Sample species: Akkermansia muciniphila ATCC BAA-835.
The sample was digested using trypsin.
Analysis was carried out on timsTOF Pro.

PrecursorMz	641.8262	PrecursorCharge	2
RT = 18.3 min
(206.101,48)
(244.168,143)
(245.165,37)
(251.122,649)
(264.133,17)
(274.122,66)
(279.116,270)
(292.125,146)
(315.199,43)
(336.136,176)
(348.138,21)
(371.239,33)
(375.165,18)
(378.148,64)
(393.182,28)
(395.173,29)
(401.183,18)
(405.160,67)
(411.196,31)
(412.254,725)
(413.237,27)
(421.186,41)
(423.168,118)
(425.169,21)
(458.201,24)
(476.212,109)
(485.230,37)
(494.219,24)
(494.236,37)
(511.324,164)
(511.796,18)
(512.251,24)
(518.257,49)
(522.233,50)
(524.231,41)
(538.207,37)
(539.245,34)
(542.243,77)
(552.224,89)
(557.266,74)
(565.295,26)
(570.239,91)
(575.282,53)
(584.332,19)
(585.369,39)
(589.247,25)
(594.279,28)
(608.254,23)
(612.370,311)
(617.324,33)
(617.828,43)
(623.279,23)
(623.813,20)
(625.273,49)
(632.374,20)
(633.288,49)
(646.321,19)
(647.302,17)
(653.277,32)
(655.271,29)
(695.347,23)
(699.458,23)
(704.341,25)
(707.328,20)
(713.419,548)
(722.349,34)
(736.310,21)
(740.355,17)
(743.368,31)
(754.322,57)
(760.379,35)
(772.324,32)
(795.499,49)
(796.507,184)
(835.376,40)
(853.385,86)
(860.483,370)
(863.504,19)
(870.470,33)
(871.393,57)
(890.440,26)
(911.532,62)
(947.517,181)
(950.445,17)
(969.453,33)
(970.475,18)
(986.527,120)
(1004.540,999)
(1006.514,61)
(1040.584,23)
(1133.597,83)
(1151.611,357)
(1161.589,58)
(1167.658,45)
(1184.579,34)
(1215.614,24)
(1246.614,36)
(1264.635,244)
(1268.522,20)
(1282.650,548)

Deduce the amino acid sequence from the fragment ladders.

In neutral form, the 2+ precursor at m/z 641.8262 has a mass of 1281.638 Da.

y ions in order from the C-terminus, measured from water plus a proton (19.018):
y2 244.168: +225.150 = maybe K + P; order not shown
y3 315.199: +71.031 = A
y4 412.254: +97.055 = P
y5 511.324: +99.070 = V
y6 612.370: +101.046 = T
y7 713.419: +101.049 = T
y8 860.483: +147.064 = F
y9 947.517: +87.034 = S
y10 1004.540: +57.023 = G
y11 1151.611: +147.071 = F
From the end of the y ladder to the whole peptide (MH+): 131.03 = M

b ladder (N-terminus first), start = proton (1.007):
b2 279.116: +278.109 = maybe D + Y, or F + M; order not shown
b3 336.136: +57.020 = G
b4 423.168: +87.032 = S
b5 570.239: +147.071 = F
b7 772.324: +202.085 = maybe A + M, or T + T; order not shown
b8 871.393: +99.069 = V

Together the steps give MFGSFTTVPA<gap 225.150>, with each open stretch written as its mass.

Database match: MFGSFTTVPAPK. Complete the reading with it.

PK accounts for the 225.150 gap (calc. 225.148).
Calculated mass 1281.643 Da; observed 1281.638 Da.

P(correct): 0.99
Labelled peaks: y2 244.168, y3 315.199, y4 412.254, y5 511.324, y6 612.370, y7 713.419, y8 860.483, y9 947.517, y10 1004.540, y11 1151.611, b2 279.116, b3 336.136, b4 423.168, b5 570.239, b7 772.324, b8 871.393, y10-H2O 986.527, y11-H2O 1133.597, b4-H2O 405.160, b5-H2O 552.224, b6-H2O 653.277, b7-H2O 754.322, b8-H2O 853.385, b9-H2O 950.445, a2 251.122, a4 395.173, a5 542.243, precursor 1282.650